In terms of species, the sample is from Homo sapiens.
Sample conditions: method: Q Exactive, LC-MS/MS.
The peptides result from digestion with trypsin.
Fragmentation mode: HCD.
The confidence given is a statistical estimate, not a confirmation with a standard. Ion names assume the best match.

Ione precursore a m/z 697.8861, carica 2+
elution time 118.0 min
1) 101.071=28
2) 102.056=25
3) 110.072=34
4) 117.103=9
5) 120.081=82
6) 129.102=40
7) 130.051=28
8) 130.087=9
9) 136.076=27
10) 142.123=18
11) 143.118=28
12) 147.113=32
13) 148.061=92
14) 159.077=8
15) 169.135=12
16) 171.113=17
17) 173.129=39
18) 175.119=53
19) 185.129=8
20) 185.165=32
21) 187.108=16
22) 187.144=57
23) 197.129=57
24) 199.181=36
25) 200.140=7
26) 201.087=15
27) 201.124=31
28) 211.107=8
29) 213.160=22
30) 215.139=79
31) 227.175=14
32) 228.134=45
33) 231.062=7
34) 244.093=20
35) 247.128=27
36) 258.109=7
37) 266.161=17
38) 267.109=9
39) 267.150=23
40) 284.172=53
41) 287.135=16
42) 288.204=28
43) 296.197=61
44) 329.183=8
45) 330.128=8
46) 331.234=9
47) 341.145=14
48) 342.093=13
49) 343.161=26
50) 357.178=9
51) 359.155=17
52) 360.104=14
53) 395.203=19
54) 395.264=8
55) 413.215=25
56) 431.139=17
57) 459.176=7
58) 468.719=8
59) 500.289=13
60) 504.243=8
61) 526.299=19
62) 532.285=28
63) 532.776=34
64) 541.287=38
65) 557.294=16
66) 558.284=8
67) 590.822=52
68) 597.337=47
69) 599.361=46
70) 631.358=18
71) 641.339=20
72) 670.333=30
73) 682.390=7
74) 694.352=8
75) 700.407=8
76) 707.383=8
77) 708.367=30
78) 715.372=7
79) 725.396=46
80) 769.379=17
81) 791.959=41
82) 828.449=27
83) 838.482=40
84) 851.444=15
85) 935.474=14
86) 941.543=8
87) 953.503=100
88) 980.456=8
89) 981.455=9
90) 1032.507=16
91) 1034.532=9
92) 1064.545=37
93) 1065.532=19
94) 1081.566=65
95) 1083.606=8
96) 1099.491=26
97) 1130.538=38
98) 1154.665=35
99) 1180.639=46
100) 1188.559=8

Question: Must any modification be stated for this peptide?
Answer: None.

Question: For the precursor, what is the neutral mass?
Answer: 1393.758 Da; that is (m/z − 1.00728) times 2.

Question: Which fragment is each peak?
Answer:
147.113  y1
284.172  y2
413.215  y3
526.299  y4
597.337  y5
725.396  y6
838.482  y7
953.503  y8
1081.566  y9
541.287  y9(2+)
1180.639  y10
590.822  y10(2+)
641.339  y11(2+)
215.139  b2
557.294  b5
129.102  y1-H2O
130.087  y1-NH3
266.161  y2-H2O
395.203  y3-H2O
707.383  y6-H2O
708.367  y6-NH3
1064.545  y9-NH3
532.285  y9-H2O(2+)
532.776  y9-NH3(2+)
197.129  b2-H2O
296.197  b3-H2O
187.144  a2
173.129  int(TV-CO)
185.129  int(AL)
200.140  int(VQ-CO)
201.124  int(TV)
228.134  int(VQ)
244.093  int(QD)
267.109  int(EH)
329.183  int(TVQ)
343.161  int(VQD)
357.178  int(QDI)
101.071  immonium Q
102.056  immonium E
110.072  immonium H

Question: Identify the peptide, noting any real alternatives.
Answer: {"LTVQDIQALEHK": "high, 99%"}

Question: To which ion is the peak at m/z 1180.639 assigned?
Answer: m/z 1180.639 is identified as y10, representing the last 10 residues (VQDIQALEHK), charge 1+.

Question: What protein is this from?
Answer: Peroxisome assembly protein 12 (PEX12, O00623), residues 203 to 214.

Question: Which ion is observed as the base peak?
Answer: m/z: 953.503 | Ion: y8 | Description: the last 8 residues (DIQALEHK), charge 1+